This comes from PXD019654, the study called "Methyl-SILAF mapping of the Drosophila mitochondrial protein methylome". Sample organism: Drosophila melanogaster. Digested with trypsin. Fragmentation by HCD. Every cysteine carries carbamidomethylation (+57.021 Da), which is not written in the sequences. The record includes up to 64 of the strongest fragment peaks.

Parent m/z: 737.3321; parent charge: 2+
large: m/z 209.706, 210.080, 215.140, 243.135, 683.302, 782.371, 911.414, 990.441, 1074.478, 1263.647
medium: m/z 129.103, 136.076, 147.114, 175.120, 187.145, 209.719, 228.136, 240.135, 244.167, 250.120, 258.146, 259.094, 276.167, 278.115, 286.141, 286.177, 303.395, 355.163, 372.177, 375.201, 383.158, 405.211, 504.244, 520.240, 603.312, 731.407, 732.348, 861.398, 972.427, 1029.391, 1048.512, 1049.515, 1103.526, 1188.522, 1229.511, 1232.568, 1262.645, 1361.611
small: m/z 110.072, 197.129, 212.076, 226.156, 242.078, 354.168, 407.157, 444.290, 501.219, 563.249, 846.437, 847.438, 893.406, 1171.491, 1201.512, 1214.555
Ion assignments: 175.120 -> y1 +R, 276.167 -> y2 +T, 405.211 -> y3 +E, 520.240 -> y4 +D, 683.302 -> y5 +Y, 782.371 -> y6 +V, 911.414 -> y7 +E, 1074.478 -> y8 +Y, 1188.522 -> y9 +N, 286.141 -> b3 +N[+0.9840]GI, 563.249 -> b5 +NY, 893.406 -> y7-H2O, 1171.491 -> y9-NH3, 383.158 -> b4-NH3, 258.146 -> a3, 407.157 -> int. NYE, 136.076 -> immonium Y
Top hit: N[+0.9840]GINYEVYDETR
Reliability: very likely, 95%
Modifications: deamidation on N1
Precursor mass error: +5.2 ppm
Matched intensity: 27%
Bond coverage: 9 of 11
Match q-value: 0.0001
Observed mass: 1472.650 Da
Order not fixed by the main ion series: N1-I3